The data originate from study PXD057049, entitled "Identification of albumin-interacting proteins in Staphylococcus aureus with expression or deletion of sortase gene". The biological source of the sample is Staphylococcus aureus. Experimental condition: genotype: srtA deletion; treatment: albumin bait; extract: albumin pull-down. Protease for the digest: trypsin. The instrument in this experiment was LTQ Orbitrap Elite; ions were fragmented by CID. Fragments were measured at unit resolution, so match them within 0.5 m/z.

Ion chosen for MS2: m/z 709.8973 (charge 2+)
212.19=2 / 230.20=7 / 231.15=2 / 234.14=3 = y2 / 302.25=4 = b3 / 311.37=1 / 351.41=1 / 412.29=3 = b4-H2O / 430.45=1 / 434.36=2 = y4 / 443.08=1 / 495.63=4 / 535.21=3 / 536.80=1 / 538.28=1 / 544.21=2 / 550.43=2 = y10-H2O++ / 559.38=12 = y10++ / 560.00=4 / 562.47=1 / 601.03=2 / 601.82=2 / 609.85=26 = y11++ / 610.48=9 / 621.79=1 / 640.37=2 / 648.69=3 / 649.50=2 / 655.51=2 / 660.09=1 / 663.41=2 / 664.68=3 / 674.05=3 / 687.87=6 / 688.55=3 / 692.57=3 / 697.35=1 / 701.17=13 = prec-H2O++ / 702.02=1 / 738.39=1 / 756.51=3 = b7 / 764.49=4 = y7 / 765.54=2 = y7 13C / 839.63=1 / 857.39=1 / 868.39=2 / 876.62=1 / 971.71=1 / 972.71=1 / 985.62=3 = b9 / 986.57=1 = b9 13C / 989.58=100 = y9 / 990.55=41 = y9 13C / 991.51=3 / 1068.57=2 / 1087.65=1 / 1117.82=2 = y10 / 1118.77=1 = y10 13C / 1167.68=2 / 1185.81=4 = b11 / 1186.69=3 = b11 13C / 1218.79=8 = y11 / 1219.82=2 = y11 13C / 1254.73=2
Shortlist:
#1 TVTKPQTTQTVSK 99%
Calculated mass: 1417.7777 Da
Mass error: +1.7 ppm
Share of listed intensity explained: 70%
Bond coverage: 7 of 12
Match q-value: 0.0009
Observed mass: 1417.780 Da
Termini: one end was not made by the enzyme
Order taken from the database: T1-V2, P5-Q6, T8-Q9, T10-V11, S12-K13